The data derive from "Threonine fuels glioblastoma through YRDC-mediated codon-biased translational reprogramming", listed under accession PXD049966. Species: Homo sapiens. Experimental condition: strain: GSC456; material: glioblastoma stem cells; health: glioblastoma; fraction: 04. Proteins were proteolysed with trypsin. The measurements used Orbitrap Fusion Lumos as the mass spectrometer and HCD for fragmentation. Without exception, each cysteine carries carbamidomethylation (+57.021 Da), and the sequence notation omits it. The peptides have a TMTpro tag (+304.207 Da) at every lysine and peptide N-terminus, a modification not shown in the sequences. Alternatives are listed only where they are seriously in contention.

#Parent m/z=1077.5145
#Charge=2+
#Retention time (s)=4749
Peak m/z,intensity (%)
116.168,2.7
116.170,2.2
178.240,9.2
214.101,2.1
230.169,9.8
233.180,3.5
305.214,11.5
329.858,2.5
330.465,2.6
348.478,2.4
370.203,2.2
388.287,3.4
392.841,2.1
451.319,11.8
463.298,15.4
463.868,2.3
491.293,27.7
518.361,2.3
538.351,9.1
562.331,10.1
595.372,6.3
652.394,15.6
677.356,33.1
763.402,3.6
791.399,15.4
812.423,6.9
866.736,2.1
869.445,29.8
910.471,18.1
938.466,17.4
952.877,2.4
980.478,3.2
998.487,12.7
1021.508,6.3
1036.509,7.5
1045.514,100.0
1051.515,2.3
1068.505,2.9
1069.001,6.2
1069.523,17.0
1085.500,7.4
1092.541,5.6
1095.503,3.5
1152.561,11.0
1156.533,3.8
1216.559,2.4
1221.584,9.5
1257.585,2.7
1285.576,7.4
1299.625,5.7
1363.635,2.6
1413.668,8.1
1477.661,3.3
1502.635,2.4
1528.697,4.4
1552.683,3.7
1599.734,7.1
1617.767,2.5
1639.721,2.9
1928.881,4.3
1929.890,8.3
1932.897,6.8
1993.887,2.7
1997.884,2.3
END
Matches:
  WADNFM(ox)AEGCGGSK	firm
Elemental formula: C80[13C]14H142N20[15N]4O29S2
Precursor mass error: -1.0 ppm
Share of listed intensity explained: 83%
Cleavages seen: 13 of 13
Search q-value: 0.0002
Organism: Homo sapiens
Observed mass: 2153.014 Da
Order not fixed by the main ion series: none
Peak identities:
1045.51: prec-CH4SO^2+
677.36: b(3)
869.45: y(6)
491.29: b(1)
910.47: a(5)
938.47: b(5)
1069.52: y(8)
652.39: y(4)
791.40: b(4)
463.30: a(1)
998.49: y(7)
451.32: y(1)
305.21: whole tag
1152.56: y(9)-CH4SO
562.33: b(2)
1221.58: b(8)-CH4SO
538.35: y(2)
1413.67: y(11)-CH4SO
1085.50: b(6)
1285.58: b(8)
1599.73: y(13)-CH4SO
812.42: y(5)
595.37: y(3)
1021.51: b(6)-CH4SO
1069.00: prec-NH3^2+
1299.63: y(10)-CH4SO
1092.54: b(7)-CH4SO
1528.70: y(12)-CH4SO
1156.53: b(7)
1552.68: b(12)-CH4SO
763.40: a(4)
1477.66: y(11)
980.48: y(7)-H2O
1068.51: prec-H2O^2+
1257.59: a(8)
1363.64: y(10)
1502.64: b(10)
1216.56: y(9)
1051.52: y(8)-H2O